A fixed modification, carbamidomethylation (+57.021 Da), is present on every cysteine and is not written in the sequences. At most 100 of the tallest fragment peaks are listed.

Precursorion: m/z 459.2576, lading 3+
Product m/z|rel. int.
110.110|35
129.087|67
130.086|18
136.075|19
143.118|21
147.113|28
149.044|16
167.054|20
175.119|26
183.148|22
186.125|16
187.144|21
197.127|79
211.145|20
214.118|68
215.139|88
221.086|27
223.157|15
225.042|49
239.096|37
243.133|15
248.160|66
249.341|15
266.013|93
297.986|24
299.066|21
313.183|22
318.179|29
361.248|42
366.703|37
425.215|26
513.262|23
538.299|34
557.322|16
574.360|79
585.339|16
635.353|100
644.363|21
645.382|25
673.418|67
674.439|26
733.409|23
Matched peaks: 175.119 (y1 +R) | 425.215 (y3 +YS) | 538.299 (y4 +L) | 635.353 (y5 +P) | 318.179 (y5++) | 366.703 (y6++ +P) | 644.363 (b6) | 513.262 (b5-H2O) | 136.075 (Imm-Y)
Peptide: KAETTLPPLYSR, probability 90%
Elemental formula: C62H102N16O19
Calculated mass: 1374.7507 Da
Bonds covered: 5 of 11
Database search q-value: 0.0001
From protein: Dihydroxy-acid dehydratase (ilvD, Q04I44)
Taxon: Streptococcus pneumoniae
Observed mass: 1374.751 Da
Residues whose order the peaks leave open: K1-L6, Y10-S11

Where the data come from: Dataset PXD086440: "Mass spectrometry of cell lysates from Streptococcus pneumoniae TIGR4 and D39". Species in the dataset: Streptococcus pneumoniae TIGR4 and Streptococcus pneumoniae D39. Cell lysates of Streptococcus pneumoniae strains TIGR4, a TIGR4 prp deletion mutant and D39 were fractionated by size-exclusion chromatography to identify an unknown protease. Protein bands from SDS-PAGE of the collected fractions were excised and identified by LC-MS/MS. Protease for the digest: trypsin. Acquisition was done on Q Exactive HF.